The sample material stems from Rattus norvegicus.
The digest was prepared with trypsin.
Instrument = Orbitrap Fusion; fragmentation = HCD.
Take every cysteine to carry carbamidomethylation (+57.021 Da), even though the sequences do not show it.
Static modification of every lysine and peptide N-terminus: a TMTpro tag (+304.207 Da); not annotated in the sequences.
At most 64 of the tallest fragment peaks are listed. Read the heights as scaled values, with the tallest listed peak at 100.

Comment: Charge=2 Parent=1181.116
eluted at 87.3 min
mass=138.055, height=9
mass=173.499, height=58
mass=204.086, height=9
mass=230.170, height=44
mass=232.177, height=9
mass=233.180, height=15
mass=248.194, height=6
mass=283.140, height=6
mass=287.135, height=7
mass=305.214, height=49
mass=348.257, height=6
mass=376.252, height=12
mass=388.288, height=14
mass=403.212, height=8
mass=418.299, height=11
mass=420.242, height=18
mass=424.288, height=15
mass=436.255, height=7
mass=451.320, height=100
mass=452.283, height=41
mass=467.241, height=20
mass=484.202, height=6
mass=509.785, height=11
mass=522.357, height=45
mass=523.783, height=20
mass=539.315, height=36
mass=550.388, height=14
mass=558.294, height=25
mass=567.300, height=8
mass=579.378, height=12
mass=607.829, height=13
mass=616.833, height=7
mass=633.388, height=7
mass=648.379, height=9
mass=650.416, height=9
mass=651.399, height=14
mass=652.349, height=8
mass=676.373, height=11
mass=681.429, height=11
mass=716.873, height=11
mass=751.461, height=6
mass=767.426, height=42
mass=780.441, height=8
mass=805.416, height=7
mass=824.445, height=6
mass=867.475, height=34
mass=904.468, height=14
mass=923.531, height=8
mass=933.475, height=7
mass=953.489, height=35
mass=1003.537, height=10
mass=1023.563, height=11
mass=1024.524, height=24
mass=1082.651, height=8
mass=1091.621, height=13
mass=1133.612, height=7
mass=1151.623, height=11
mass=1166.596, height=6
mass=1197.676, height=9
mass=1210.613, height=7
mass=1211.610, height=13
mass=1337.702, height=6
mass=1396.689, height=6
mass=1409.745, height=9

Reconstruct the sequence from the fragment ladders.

Precursor at m/z 1181.116 and 2+, hence neutral mass 2360.217 Da.

We read the y series from the C-terminus, starting from water plus a proton (19.018):
y1 451.320: +432.302 = K(+304.21)
y2 522.357: +71.037 = A
y3 651.399: +129.042 = E
y4 780.441: +129.042 = E
y5 867.475: +87.034 = S
y ion 1023.563: +156.088 = tentatively R, or G + V, order unknown
y ion 1151.623: +128.060 = Q
y ion 1337.702: +186.079 = W
Remaining mass between the last y ion and MH+: 1023.52 = an open gap

b-ion ladder, read starting at the N-terminus, from a single proton (1.007):
b1 452.283: +451.276 = F with the terminal +304.21
b2 539.315: +87.032 = S
b4 767.426: +228.111 = tentatively D + L/I, or E + V, or M + P, order unknown
b5 824.445: +57.019 = G
b6 953.489: +129.044 = E
b7 1024.524: +71.035 = A
b8 1210.613: +186.089 = W

The steps fix FS[228.111 Da]GEAWQ[156.088 Da]SEEAK, where a mass stands for residues that they leave open.

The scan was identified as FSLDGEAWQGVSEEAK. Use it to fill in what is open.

228.111 = LD (calculated 228.111)
156.088 = GV (calculated 156.090)
Total: 2360.215 Da calculated, 2360.217 Da from the precursor.

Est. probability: 0.99
What each peak is: tag ion at 305.21 | a1 at 424.29 | y1 at 451.32 | b1 at 452.28 | y2 at 522.36 | b2 at 539.32 | y3-H2O at 633.39 | y3 at 651.40 | b4 at 767.43 | y4 at 780.44 | b5 at 824.45 | y5 at 867.48 | b6 at 953.49 | y7 at 1023.56 | b7 at 1024.52 | y8-H2O at 1133.61 | y8 at 1151.62 | b8 at 1210.61 | y9 at 1337.70